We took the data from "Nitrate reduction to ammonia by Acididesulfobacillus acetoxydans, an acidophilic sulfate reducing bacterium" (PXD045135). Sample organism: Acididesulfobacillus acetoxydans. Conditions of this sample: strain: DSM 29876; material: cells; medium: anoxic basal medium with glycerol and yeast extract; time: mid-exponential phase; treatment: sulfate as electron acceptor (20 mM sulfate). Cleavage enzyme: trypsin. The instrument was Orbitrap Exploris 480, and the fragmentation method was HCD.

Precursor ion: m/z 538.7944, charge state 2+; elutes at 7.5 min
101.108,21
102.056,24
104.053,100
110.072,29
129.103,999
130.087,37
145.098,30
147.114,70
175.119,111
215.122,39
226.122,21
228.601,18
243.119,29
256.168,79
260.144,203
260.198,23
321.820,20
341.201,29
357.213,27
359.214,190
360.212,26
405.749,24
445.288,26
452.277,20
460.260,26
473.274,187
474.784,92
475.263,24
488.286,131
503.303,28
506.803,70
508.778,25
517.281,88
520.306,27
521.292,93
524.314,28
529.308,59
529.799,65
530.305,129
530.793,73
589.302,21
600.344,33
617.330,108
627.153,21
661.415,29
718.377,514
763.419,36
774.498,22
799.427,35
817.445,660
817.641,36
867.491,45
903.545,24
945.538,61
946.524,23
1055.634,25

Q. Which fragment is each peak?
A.
147.114 y1
260.198 y2
488.286 y5
617.330 y6
718.377 y7
817.445 y8
945.538 y9
473.274 y9^2+
260.144 b2
359.214 b3
460.260 b4
589.302 b5
129.103 y1-H2O
130.087 y1-NH3
357.213 y3-NH3
799.427 y8-H2O
243.119 b2-NH3
341.201 b3-H2O
101.108 imm K
102.056 imm E
104.053 imm M

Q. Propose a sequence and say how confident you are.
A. MKVTEGGNLK (99%)

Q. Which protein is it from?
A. Reverse transcriptase (RNA-dependent DNA polymerase) (DEACI_2504, A0A8S0Y399), residues 1 to 10 (shared; other genes: 1).

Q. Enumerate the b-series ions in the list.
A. b2, b3, b4 and b5.

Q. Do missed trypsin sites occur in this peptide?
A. Yes: after K2 (1 in all).